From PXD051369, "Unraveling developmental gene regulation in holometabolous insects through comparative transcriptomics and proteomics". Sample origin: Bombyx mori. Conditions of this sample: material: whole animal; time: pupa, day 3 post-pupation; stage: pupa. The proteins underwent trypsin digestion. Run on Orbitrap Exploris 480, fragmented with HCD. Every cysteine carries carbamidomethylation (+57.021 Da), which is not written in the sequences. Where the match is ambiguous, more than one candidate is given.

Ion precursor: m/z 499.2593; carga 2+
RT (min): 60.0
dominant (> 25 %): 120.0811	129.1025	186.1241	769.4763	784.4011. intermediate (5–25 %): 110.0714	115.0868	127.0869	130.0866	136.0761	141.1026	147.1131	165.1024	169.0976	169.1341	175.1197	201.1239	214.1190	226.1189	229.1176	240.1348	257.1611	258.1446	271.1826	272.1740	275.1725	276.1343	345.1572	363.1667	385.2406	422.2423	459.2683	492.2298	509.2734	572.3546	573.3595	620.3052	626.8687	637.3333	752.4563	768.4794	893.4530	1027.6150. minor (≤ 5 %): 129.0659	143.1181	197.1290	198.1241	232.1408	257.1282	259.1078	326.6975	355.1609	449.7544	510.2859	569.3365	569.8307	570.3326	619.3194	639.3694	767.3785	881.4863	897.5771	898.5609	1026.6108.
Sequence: NVFQSFQK (confidence 0.99)
PTMs: none
Molecular formula: C46H68N12O13
Theoretical neutral mass: 996.5029 Da
Precursor mass error: +1.2 ppm
Backbone bonds with an ion: 6 of 7
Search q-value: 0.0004
Source protein: Ornithine aminotransferase (101738901, A0A8R2ASW3)
Species: Bombyx mori
Observed mass: 996.504 Da
Stretches of unproven order: N1-V2
Peak assignments: y1+ 147.1131 | y2+ 275.1725 | y3+ 422.2423 | y4+ 509.2734 | y5+ 637.3333 | y6+ 784.4011 | b2+ 214.1190 | y1-H2O+ 129.1025 | y1-NH3+ 130.0866 | y2-H2O+ 257.1611 | y2-NH3+ 258.1446 | y5-H2O+ 619.3194 | y5-NH3+ 620.3052 | y6-NH3+ 767.3785 | a2+ 186.1241 | internal-FQ 276.1343 | internal-FQS-H2O 345.1572 | internal-FQS 363.1667 | imm. F 120.0811